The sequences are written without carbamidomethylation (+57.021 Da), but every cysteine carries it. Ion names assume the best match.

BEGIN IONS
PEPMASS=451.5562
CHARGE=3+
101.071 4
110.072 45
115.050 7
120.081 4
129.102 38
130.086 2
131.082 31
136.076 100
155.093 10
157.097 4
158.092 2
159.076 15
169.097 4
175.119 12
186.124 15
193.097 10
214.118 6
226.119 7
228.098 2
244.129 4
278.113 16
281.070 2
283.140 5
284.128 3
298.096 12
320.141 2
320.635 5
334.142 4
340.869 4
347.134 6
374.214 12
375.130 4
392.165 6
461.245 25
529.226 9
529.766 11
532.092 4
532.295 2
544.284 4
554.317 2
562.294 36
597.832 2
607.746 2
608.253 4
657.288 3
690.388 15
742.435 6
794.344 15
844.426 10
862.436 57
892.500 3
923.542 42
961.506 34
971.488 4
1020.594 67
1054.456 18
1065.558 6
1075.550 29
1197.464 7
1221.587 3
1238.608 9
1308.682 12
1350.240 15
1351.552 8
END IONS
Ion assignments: 115.050 is b(2) | 129.102 is int VG-CO | 136.076 is imm(Y) | 157.097 is int VG | 158.092 is y(1)-NH3 | 175.119 is y(1) | 186.124 is int NV-CO | 214.118 is int NV | 244.129 is int DK | 278.113 is b(3) | 374.214 is y(4) | 375.130 is b(4)-NH3 | 461.245 is y(5) | 529.766 is y(11)-NH3++ | 544.284 is y(6)-H2O | 562.294 is y(6) | 690.388 is y(7) | 844.426 is y(9)-H2O | 862.436 is y(9) | 961.506 is y(10) | 1075.550 is y(11) | 1221.587 is y(12)-NH3 | 1238.608 is y(12)
Assignment: GGYNVGDKTSGAAR
Assignment confidence: 0.99
Precursor mass error: -0.9 ppm
Matched intensity: 52%
Cleavages seen: 9 of 13
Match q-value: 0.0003
From protein: Protein DD3-3 (NEMVEDRAFT_v1g237252, A7SGR6)
Precursor neutral mass: 1351.647 Da
Residues the ladder does not order: G6-D7, G11-A13

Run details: Derived from Nematostella vectensis. The sample was digested using trypsin. Note that the instrument was Q Exactive. Fragment m/z values are singly charged equivalents where a charge could be assigned, and as recorded otherwise.